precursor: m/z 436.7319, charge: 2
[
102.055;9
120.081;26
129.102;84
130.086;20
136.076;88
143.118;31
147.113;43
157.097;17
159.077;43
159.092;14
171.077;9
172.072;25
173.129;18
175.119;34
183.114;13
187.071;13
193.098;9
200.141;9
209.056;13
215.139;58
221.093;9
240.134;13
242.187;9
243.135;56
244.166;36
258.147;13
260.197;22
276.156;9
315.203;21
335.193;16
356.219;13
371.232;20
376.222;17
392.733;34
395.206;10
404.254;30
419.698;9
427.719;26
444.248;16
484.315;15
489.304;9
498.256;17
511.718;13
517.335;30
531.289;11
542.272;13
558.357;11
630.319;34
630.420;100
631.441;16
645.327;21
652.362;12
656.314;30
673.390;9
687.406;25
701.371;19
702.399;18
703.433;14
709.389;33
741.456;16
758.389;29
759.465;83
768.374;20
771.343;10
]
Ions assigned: y1 +K 147.11, y3 +TQ 376.22, y4 +I 489.30, y5 +Y 652.36, y6 +G 709.39, b2 +YG 221.09, y1-H2O 129.10, y1-NH3 130.09, y2-NH3 258.15, a2 193.10, parent-H2O^2 427.72, Y immonium 136.08
Peptide: YGYITQK (very strong)
PTMs: none
Precursor error: +6.0 ppm
Cleavages seen: 5 of 6
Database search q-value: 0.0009
Neutral mass: 871.449 Da

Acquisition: The study's record names Cellulophaga lytica and Pseudosulfitobacter pseudonitzschiae. The peptides result from digestion with trypsin. Spectra from Orbitrap Exploris 480, fragmentation method HCD.